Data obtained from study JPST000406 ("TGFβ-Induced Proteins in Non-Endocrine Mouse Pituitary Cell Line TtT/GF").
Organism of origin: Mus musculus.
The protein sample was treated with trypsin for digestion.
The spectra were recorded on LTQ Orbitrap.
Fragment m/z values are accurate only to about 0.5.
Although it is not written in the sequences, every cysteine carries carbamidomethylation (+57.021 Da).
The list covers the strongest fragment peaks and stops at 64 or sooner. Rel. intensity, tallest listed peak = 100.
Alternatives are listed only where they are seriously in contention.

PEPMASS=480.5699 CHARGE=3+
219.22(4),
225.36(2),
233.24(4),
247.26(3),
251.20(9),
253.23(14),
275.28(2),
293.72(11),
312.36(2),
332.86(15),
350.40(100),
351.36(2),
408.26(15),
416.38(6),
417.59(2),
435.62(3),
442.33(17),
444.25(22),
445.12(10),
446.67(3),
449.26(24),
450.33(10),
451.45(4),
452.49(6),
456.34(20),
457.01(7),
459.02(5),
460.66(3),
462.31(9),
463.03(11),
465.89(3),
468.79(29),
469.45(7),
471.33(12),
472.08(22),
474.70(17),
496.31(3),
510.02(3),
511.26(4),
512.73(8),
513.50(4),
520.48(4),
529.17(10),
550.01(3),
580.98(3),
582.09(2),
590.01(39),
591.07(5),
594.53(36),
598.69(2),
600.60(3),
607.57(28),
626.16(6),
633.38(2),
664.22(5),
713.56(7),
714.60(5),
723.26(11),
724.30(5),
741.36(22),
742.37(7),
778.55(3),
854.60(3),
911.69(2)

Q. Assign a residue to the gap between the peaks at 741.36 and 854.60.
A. Delta = 113.24; match: leucine or isoleucine (L/I) (residue mass 113.08).

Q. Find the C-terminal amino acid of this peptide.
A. Arginine, symbol R.

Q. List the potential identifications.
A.
* DHYLPDLHHMR(+6) - very high

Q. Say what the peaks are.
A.
y3 +HMR(+6): 449.26
y4++ +H: 293.72
y5++ +L: 350.40
y7++ +PD: 456.34
y8++ +L: 512.73
y9++ +Y: 594.53
y10+++ +H: 442.33
b2 +DH: 253.23
b3 +Y: 416.38
b4 +L: 529.17
b6 +PD: 741.36
b7 +L: 854.60
b8++ +H: 496.31
b4-H2O: 511.26
b6-H2O: 723.26
precursor-H2O+++: 474.70
b6-H2O isotope: 724.30
b6 isotope: 742.37

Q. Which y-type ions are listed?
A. y3, y4, y5, y7, y8, y9 and y10.

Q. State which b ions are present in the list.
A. b2, b3, b4, b6, b7 and b8.

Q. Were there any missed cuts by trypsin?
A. Missed cleavages: none.